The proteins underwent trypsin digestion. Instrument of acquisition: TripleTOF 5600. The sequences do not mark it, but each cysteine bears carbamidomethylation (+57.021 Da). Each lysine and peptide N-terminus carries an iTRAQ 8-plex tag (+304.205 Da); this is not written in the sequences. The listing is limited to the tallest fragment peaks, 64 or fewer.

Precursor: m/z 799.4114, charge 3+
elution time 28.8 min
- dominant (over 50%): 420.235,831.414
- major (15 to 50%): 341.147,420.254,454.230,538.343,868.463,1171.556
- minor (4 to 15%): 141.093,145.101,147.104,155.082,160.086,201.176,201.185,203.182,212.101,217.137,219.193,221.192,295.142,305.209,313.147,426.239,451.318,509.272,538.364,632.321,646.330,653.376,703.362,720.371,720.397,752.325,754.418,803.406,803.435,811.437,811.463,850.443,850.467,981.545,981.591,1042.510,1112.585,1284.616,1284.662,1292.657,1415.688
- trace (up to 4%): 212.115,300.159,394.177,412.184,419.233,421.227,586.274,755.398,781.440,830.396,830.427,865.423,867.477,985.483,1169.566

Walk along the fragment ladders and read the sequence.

At charge 3+, a precursor m/z of 799.4114 gives a neutral mass of 2395.212 Da.

y-ion ladder, read starting at the C-terminus, from H2O plus a proton (19.018):
y1 451.318: +432.300 = K(+304.21)
y2 538.343: +87.025 = S
y3 653.376: +115.033 = D
y4 754.418: +101.042 = T
y5 811.437: +57.019 = G
y6 868.463: +57.026 = G
y7 981.545: +113.082 = L/I
y8 1112.585: +131.040 = M
From the final y ion to the full peptide (MH+): 1283.63 = a gap, left open

b-ion series, N-terminus onward, starting at 1.007 (a proton):
b1 420.235: +419.228 = D with the terminal +304.21
b3 646.330: +226.095 = a mass that would fit E + P
b4 703.362: +57.032 = G
b5 831.414: +128.052 = Q
b7 985.483: +154.069 = a mass that would fit G + P
b8 1042.510: +57.027 = G
b9 1171.556: +129.046 = E
b11 1415.688: +244.132 = a mass that would fit F + P, or L/I + M

The complement of y 1112.585 lies 113.09 from b 1171.556: L/I

Sequence with mass gaps: D<226.095>GQ<154.069>GELMLGGTDSK. Any L could be I.

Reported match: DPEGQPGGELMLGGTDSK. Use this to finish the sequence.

226.095 Da is PE, whose residues add up to 226.095.
154.069 Da is PG, whose residues add up to 154.074.
Its calculated mass is 2395.215 Da, and the precursor gives 2395.212.

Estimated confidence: near certain
Fragment matches: 451.318 -> y_1 +K, 538.343 -> y_2 +S, 653.376 -> y_3 +D, 754.418 -> y_4 +T, 811.437 -> y_5 +G, 868.463 -> y_6 +G, 981.545 -> y_7 +L, 1112.585 -> y_8 +M, 420.235 -> b_1 +D, 646.330 -> b_3 +PE, 703.362 -> b_4 +G, 831.414 -> b_5 +Q, 985.483 -> b_7 +PG, 1042.510 -> b_8 +G, 1171.556 -> b_9 +E, 1284.616 -> b_10 +L, 1415.688 -> b_11 +M, 850.467 -> y_6-H2O, 155.082 -> int PG, 212.101 -> int PGG, 454.230 -> int PGGEL, 305.209 -> whole tag